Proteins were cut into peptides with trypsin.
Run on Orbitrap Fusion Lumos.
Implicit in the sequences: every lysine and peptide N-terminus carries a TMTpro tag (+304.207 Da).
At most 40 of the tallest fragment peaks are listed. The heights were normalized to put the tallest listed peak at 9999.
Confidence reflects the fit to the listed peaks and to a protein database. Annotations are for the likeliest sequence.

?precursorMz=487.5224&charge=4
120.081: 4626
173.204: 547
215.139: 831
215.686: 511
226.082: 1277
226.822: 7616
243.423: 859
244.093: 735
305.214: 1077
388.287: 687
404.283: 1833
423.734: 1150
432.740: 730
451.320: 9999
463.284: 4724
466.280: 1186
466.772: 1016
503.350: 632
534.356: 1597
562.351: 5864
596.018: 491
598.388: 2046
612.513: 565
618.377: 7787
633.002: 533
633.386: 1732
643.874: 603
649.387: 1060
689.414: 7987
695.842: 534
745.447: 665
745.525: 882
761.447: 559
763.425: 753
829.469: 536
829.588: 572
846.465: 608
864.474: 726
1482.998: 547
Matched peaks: 451.320 -> y1 | 562.351 -> b3 | 463.284 -> b2 | 120.081 -> imm(F) | 598.388 -> y2 | 534.356 -> a3 | 226.082 -> int(EN-H2O) | 305.214 -> cleaved tag | 649.387 -> b4 | 215.139 -> int(TL) | 763.425 -> b5 | 244.093 -> int(EN) | 864.474 -> b6 | 846.465 -> b6-H2O
Putative peptide: TGVSNTLENEFK
Probability: 99%
Mods: only the fixed ones
Molecular formula: C73[13C]14H141N17[15N]4O28
Error: -0.1 ppm
Bonds covered: 7 of 11
Measured neutral mass: 1946.060 Da
Order taken from the database: T1-G2, L7-E10